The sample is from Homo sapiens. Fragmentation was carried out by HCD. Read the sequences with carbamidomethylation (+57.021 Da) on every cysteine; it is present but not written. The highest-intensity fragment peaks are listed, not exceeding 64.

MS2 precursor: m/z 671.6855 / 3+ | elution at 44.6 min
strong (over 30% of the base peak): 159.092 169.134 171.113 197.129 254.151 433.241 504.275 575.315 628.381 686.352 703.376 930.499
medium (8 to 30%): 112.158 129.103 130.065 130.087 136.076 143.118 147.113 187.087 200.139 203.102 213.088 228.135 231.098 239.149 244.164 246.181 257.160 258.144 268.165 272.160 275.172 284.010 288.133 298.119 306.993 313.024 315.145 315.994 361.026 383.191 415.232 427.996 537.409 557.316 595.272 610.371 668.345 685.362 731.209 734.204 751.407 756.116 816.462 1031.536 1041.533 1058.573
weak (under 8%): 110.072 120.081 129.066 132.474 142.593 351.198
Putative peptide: VATEPVATWQNIQAAGTQK
Confidence: 99%
Elemental formula: C88H141N25O29 | Theoretical neutral mass: 2012.0327 Da | Error: +1.0 ppm | Explained intensity: 73% | Backbone bonds with an ion: 11 of 18 | Protein's organism: Homo sapiens | Neutral mass: 2012.035 Da
Fragment annotation: 129.066 -> internal AG; 129.103 -> y1-H2O+; 130.087 -> y1-NH3+; 143.118 -> a2+; 147.113 -> y1+; 159.092 -> immonium W; 169.134 -> internal PV-CO; 171.113 -> b2+; 197.129 -> internal PV; 200.139 -> internal NI-CO; 203.102 -> internal TE-CO; 213.088 -> internal TE-H2O; 228.135 -> internal NI; 231.098 -> internal TE; 244.164 -> a3+; 254.151 -> b3-H2O+; 257.160 -> y2-H2O+; 258.144 -> y2-NH3+; 268.165 -> internal PVA; 272.160 -> b3+; 275.172 -> y2+; 288.133 -> internal TW; 315.145 -> internal WQ; 383.191 -> b4-H2O+; 415.232 -> y4-H2O+; 433.241 -> y4+; 504.275 -> y5+; 575.315 -> y6+; 685.362 -> y7-H2O+; 686.352 -> y7-NH3+; 703.376 -> y7+; 751.407 -> b8-H2O+; 816.462 -> y8+; 930.499 -> y9+; 1041.533 -> y10-NH3+; 1058.573 -> y10+